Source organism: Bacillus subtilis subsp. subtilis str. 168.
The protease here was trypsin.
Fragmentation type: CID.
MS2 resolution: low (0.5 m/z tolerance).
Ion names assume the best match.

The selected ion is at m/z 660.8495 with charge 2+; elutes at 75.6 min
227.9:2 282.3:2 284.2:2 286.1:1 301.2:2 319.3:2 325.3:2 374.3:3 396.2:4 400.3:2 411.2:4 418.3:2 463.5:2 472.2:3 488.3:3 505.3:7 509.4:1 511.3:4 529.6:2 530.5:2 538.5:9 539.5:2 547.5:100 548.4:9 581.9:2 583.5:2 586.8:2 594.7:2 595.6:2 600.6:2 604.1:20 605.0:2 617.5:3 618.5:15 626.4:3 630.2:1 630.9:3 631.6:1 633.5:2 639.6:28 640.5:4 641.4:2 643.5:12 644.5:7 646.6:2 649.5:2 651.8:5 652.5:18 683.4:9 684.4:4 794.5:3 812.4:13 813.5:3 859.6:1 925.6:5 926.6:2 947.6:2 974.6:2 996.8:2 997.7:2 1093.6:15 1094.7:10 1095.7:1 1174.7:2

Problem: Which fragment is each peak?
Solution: y3 +NLK at 374.3 | y4 +H at 511.3 | y5 +D at 626.4 | y6 +G at 683.4 | y7 +E at 812.4 | y8 +I at 925.6 | y10 +PA at 1093.6 | y10^2 at 547.5 | y11^2 +L at 604.1 | b3 +(carb)-ALP at 325.3 | b4 +A at 396.2 | b11 at 1174.7 | y7-18 at 794.5 | y10-18^2 at 538.5 | y6+i at 684.4 | y7+i at 813.5 | y8+i at 926.6 | y10+i at 1094.7

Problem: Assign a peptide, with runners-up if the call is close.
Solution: (carb)-ALPAIEGDHNLK
Est. probability: 85%
Not ruled out: none of these [15%]

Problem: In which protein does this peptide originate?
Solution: Acetyl-coenzyme A synthetase (acsA, P39062), residues 5 to 16.